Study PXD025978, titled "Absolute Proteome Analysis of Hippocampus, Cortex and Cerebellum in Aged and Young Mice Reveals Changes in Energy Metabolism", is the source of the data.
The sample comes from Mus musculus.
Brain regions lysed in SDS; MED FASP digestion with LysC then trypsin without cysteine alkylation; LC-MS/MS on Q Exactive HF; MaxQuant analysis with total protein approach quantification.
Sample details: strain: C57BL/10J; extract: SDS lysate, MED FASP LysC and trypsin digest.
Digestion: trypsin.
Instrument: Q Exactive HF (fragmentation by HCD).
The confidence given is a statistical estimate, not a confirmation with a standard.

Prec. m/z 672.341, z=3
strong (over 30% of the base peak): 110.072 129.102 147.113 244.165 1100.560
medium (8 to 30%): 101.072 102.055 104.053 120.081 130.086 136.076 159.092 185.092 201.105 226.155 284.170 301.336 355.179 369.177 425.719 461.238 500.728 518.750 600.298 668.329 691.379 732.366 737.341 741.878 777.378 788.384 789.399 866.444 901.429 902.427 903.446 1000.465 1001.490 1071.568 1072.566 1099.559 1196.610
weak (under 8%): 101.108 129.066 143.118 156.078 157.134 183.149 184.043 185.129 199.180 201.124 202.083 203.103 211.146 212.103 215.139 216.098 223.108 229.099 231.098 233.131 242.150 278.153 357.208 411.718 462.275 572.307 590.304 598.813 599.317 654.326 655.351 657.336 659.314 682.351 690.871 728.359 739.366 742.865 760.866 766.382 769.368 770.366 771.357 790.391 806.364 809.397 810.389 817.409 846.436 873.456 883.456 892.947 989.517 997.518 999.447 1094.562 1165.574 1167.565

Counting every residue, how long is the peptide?
17 residues long.

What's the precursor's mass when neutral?
Taking the proton mass 1.00728 off the m/z and then multiplying by 3 gives 2014.001 Da.

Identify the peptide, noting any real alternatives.
ERWQHLADLADFALAMK [99%]

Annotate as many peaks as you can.
immonium Q	101.072
immonium K	101.108
a1	102.055
immonium M	104.053
immonium H	110.072
immonium F	120.081
y1-H2O	129.102
y1-NH3	130.086
y1	147.113
immonium W	159.092
y2	278.153
b5++	369.177
b6++	425.719
b7++	461.238
y4	462.275
b8++	518.750
b4	600.298
b11-H2O++	659.314
b11++	668.329
b5	737.341
b13++	777.378
y8	866.444
b7-H2O	903.446
y10	1094.562

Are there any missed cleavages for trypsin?
The peptide has 1, after R2.